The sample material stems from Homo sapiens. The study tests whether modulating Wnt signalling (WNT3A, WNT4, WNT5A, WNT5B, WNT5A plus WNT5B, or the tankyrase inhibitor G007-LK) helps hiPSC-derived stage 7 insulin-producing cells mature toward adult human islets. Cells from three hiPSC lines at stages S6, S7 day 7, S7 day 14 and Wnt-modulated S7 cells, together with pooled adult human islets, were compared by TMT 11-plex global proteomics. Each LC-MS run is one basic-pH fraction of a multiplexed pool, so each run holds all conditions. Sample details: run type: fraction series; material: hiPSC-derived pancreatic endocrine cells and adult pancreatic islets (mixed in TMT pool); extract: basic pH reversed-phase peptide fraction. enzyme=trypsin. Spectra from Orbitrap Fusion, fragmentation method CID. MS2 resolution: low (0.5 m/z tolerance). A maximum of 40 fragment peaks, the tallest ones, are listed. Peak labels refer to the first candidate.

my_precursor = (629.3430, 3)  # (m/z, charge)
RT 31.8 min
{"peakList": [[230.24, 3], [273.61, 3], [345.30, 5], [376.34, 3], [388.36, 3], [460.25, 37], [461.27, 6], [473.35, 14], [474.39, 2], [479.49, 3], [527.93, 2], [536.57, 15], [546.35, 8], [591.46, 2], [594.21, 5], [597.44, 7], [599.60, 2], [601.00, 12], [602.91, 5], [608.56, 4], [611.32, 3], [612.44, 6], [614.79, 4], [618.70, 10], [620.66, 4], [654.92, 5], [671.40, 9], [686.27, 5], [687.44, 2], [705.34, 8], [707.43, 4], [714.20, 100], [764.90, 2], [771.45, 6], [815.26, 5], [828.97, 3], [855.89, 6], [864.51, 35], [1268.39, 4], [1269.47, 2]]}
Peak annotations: {"y1 +K[+229.1629]": 376.34, "y2 +P": 473.35, "y6(2+)": 479.49, "y7(2+) +N": 536.57, "y8(2+) +E": 601.00, "y10(2+) +PE": 714.20, "y11(2+) +D": 771.45, "b1 +[+229.1629]-D": 345.30, "b2 +D": 460.25, "b4 +PE": 686.27, "b5 +E": 815.26, "b10(2+)": 707.43, "y3-17": 612.44, "y10-18(2+) or y10-17(2+)": 705.34, "b2 isotope": 461.27, "y2 isotope": 474.39, "b4 isotope": 687.44}
ID: [+229.1629]-DDPEENSLQRPK[+229.1629]
Match probability: 0.90
Mods: a TMT 6/10/11-plex tag on the N-terminus and a TMT 6/10/11-plex tag on K12 | Formula: C74[13C]8H134N20[15N]2O28 | Monoisotopic mass: 1884.9947 Da | Protein: Afadin (AFDN, P55196) | Residues: 747-758 | Species: Homo sapiens | Observed mass: 1885.007 Da | Specificity: one end was not made by the enzyme | Order taken from the database: P3-E4, S7-R10